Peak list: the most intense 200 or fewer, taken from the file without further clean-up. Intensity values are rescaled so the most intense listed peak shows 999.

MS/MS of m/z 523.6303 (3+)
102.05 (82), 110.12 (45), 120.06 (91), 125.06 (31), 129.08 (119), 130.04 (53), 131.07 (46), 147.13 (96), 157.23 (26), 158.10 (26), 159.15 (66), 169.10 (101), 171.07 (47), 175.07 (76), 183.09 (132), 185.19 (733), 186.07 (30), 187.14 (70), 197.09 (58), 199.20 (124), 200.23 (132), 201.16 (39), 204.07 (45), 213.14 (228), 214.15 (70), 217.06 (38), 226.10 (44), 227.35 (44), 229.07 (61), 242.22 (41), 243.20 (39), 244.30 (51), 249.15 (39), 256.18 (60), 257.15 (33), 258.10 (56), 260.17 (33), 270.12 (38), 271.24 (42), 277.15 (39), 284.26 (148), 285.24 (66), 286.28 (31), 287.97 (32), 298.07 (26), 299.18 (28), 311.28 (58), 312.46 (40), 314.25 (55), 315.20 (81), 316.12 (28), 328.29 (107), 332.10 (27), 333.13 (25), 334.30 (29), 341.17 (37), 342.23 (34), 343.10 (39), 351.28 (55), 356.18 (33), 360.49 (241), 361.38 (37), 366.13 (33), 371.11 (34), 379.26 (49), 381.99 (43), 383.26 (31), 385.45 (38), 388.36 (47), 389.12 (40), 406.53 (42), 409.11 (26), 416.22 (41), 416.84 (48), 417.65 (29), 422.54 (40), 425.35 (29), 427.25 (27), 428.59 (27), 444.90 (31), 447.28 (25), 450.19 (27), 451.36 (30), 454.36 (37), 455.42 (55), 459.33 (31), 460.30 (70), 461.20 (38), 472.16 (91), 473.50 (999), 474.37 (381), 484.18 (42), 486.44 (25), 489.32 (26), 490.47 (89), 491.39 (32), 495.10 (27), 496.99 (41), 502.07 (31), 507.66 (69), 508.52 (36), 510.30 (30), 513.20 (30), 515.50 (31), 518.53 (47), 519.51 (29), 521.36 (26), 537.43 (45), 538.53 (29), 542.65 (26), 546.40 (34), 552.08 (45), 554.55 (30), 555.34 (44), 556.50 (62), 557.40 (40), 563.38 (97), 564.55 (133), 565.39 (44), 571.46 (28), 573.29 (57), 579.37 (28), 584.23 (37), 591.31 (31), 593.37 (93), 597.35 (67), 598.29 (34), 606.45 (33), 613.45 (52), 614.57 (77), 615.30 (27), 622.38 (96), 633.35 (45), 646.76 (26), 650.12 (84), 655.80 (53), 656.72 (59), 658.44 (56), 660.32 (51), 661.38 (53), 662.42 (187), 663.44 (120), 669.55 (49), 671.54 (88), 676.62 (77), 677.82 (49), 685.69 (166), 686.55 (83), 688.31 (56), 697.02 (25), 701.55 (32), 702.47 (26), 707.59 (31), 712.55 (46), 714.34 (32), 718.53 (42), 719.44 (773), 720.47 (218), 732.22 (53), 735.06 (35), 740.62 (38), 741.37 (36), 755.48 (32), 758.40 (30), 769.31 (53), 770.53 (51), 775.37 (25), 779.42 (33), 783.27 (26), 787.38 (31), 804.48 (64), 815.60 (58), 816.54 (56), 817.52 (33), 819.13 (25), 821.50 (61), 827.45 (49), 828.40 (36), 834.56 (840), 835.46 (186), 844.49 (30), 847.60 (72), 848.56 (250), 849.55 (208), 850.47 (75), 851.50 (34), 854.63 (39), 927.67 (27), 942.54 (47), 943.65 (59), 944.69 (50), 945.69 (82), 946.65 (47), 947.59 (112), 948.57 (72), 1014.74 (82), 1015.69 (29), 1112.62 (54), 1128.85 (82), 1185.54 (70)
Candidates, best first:
* AQAAVNAQELNALKK (prob. 90%)
Chemical formula: C67H117N21O22
Monoisotopic mass: 1567.8682 Da
Precursor error: +0.6 ppm
Intensity explained: 9%
Cleavages seen: 9 of 14
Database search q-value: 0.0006
Protein: CDP-alcohol phosphatidyltransferase superfamily protein (TGME49_257510, A0A125YG25)
Protein's organism: Toxoplasma gondii
Order taken from the database: A1-Q2, A4-V5, E9-N11, L13-K14
Matched peaks: 147.13 -> y1, 388.36 -> y3, 459.33 -> y4, 815.60 -> y7, 943.65 -> y8, 472.16 -> y8++, 315.20 -> y8+++, 1014.74 -> y9, 1128.85 -> y10, 650.12 -> y12++, 685.69 -> y13++, 200.23 -> b2, 271.24 -> b3, 129.08 -> y1-H2O, 183.09 -> b2-NH3, 1015.69 -> y9 isotope

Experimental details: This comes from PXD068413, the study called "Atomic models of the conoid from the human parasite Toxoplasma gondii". organism=Toxoplasma gondii. Protease for the digest: trypsin. Which instrument? Orbitrap Eclipse. MS2 resolution: low (0.5 m/z tolerance).